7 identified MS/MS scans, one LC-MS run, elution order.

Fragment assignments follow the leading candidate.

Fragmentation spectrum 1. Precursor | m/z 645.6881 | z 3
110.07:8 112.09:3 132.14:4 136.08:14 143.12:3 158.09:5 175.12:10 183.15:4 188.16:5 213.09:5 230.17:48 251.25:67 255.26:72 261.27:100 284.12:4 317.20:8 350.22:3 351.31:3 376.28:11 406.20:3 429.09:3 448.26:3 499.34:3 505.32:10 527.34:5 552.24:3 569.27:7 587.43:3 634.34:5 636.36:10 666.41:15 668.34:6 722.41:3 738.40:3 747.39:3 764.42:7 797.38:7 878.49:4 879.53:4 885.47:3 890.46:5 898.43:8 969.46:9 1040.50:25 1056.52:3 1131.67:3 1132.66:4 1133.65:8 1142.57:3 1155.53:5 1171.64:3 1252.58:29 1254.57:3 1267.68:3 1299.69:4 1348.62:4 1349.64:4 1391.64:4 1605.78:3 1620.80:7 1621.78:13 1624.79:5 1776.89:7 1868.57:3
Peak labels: [(136.08, "Y immonium"), (230.17, "whole tag"), (376.28, "y1+"), (505.32, "y2+"), (587.43, "b1+"), (636.36, "y3+"), (747.39, "y4-NH3+"), (764.42, "y4+"), (879.53, "b3+"), (1056.52, "y6+"), (1171.64, "b5+"), (1299.69, "b6+"), (1348.62, "y8+")]
Hits:
- (+229.16)-K(+229.16)YEYEQMEK(+229.16) (90%)
Precursor mass error: -0.2 ppm; Measured neutral mass: 1934.042 Da

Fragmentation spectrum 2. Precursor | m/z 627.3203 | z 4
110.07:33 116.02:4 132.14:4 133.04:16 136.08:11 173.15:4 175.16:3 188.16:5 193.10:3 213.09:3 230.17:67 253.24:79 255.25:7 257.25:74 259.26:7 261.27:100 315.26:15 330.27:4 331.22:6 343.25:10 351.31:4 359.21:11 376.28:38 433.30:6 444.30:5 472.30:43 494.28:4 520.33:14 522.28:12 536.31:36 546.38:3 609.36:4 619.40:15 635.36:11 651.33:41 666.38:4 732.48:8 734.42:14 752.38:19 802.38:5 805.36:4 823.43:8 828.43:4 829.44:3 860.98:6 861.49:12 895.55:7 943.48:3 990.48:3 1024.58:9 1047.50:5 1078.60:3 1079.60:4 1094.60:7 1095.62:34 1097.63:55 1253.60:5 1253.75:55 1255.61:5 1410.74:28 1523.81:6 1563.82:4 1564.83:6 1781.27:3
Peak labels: [(110.07, "H immonium"), (133.04, "C(cam) immonium"), (136.08, "Y immonium"), (230.17, "whole tag"), (315.26, "a1+"), (343.25, "b1+"), (376.28, "y1+"), (444.30, "a2+"), (472.30, "b2+"), (536.31, "y2+"), (609.36, "b3+"), (651.33, "y3+"), (666.38, "b4+"), (752.38, "y4+"), (829.44, "b5+"), (943.48, "b6+"), (1410.74, "b10+"), (1523.81, "b11+")]
Hits:
- (+229.16)-IEHGYNVRPDLC(+57.02)ATDC(+57.02)K(+229.16) (99%)
Precursor mass error: +0.4 ppm; Measured neutral mass: 2505.252 Da

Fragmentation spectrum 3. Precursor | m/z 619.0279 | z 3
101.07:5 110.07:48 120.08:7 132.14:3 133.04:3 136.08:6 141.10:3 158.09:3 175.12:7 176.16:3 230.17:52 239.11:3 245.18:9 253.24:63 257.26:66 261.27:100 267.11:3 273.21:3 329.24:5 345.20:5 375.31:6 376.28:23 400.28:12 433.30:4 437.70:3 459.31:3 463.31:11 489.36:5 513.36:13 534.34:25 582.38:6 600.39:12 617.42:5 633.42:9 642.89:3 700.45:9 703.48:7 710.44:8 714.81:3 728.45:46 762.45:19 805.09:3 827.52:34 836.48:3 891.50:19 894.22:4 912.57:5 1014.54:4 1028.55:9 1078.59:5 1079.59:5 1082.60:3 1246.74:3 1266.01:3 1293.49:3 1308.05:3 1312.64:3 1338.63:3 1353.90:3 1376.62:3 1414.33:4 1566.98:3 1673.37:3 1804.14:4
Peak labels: [(101.07, "Q immonium"), (110.07, "H immonium"), (230.17, "whole tag"), (329.24, "b1+"), (376.28, "y1+"), (400.28, "b2+"), (463.31, "y2+"), (513.36, "b3+"), (534.34, "y3+"), (582.38, "b4-H2O+"), (600.39, "b4+"), (633.42, "y4+"), (700.45, "a5+"), (710.44, "b5-H2O+"), (728.45, "b5+"), (762.45, "y5+"), (827.52, "b6+"), (891.50, "y6+"), (1028.55, "y7+")]
Hits:
- (+229.16)-VAISQVHEEVASK(+229.16) (99%)
Precursor mass error: +0.1 ppm; Measured neutral mass: 1854.062 Da

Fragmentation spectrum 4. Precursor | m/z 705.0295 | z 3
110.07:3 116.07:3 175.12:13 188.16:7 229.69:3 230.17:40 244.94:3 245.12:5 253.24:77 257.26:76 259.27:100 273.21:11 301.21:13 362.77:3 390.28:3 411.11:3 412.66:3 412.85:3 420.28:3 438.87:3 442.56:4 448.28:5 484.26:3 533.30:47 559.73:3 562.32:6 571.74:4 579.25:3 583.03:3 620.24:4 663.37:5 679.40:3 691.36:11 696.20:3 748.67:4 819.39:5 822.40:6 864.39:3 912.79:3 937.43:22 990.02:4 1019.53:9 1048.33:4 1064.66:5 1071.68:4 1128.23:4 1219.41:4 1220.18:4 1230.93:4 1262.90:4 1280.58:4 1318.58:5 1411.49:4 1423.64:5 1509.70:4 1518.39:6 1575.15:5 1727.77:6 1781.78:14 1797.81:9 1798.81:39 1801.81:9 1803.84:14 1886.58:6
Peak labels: [(175.12, "y1+"), (230.17, "whole tag"), (245.12, "y2-NH3+"), (273.21, "a1+"), (301.21, "b1+"), (420.28, "a2+"), (448.28, "b2+"), (533.30, "y5+"), (562.32, "b3+"), (663.37, "a4+"), (691.36, "b4+"), (819.39, "y8+"), (822.40, "b5+"), (937.43, "b6+")]
Hits:
- (+229.16)-AFNEMDK(+229.16)NGDGTLSR (99%)
Precursor mass error: -0.4 ppm; Measured neutral mass: 2112.067 Da

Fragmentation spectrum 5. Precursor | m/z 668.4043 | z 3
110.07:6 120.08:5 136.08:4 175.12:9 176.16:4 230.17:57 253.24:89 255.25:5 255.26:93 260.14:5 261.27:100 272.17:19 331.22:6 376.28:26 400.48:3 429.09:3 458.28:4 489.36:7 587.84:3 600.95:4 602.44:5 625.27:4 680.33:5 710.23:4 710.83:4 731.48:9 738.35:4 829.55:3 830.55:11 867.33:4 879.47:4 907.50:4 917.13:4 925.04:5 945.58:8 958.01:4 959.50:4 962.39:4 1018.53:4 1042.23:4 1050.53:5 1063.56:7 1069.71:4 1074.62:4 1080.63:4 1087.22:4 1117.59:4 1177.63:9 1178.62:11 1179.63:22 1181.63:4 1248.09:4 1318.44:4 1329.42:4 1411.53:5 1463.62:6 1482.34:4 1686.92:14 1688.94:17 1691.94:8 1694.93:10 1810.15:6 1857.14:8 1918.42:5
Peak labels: [(230.17, "whole tag"), (331.22, "b1+"), (376.28, "y1+"), (489.36, "y2+"), (602.44, "y3+"), (731.48, "y4+"), (830.55, "y5+"), (945.58, "y6+"), (1074.62, "y7+")]
Hits:
- (+229.16)-TGPSK(+229.16)EDVELIK(+229.16) (90%)
Precursor mass error: -0.4 ppm; Measured neutral mass: 2002.191 Da

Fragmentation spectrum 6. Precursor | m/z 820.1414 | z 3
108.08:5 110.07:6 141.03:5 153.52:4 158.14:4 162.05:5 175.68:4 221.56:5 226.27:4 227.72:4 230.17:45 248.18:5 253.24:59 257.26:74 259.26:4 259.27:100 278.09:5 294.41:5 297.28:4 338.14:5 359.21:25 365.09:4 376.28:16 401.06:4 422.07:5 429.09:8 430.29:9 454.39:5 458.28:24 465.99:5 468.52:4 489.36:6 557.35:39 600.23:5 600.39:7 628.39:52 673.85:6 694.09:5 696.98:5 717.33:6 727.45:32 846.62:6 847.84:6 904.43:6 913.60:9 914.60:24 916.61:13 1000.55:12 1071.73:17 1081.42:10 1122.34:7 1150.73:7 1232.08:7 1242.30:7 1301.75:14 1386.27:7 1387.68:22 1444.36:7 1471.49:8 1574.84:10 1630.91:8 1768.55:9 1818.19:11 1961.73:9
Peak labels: [(230.17, "whole tag"), (359.21, "b1+"), (376.28, "y1+"), (430.29, "a2+"), (458.28, "b2+"), (557.35, "b3+"), (600.39, "a4+"), (628.39, "b4+"), (727.45, "b5+"), (846.62, "y3+"), (1000.55, "b8+"), (1071.73, "y6+"), (1387.68, "b12+"), (1630.91, "y12+")]
Hits:
- (+229.16)-EVVAVTGDGTNDGPALK(+229.16)K(+229.16) (99%)
Precursor mass error: -1.0 ppm; Measured neutral mass: 2457.402 Da

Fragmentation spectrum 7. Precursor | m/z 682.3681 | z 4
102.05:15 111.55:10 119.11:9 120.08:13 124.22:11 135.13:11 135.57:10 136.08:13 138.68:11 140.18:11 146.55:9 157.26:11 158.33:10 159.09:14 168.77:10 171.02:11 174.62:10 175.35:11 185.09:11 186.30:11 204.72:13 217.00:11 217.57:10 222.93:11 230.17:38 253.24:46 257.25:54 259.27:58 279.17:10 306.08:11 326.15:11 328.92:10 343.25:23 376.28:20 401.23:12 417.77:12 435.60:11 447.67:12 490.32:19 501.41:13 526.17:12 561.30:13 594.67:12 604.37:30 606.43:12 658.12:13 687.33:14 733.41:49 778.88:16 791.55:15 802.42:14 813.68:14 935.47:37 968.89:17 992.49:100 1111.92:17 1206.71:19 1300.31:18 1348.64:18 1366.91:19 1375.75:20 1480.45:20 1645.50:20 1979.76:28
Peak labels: [(102.05, "E immonium"), (120.08, "F immonium"), (159.09, "W immonium"), (230.17, "whole tag"), (343.25, "b1+"), (376.28, "y1+"), (490.32, "b2+"), (604.37, "b3+"), (733.41, "b4+"), (935.47, "b6+"), (992.49, "b7+")]
Hits:
- (+229.16)-LFNESDGVETWIDEK(+229.16)EK(+229.16) (90%)
Precursor mass error: +0.5 ppm; Measured neutral mass: 2725.443 Da

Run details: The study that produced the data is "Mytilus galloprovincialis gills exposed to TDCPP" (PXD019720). Taxonomy: Mytilus galloprovincialis. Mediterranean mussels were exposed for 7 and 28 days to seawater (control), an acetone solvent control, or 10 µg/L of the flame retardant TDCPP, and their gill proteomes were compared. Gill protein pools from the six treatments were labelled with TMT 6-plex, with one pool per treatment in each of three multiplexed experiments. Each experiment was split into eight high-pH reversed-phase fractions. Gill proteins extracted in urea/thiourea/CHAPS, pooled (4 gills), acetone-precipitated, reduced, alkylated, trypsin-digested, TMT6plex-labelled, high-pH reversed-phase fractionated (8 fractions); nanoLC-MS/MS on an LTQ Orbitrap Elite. Recorded for this sample: run type: fraction series; material: gills; mixed conditions: control, solvent control (acetone) and TDCPP 10 µg/L at 7 and 28 days; extract: high pH reversed-phase peptide fraction; fraction: fraction 4. Enzyme used for proteolysis: trypsin. Instrument | LTQ Orbitrap Elite.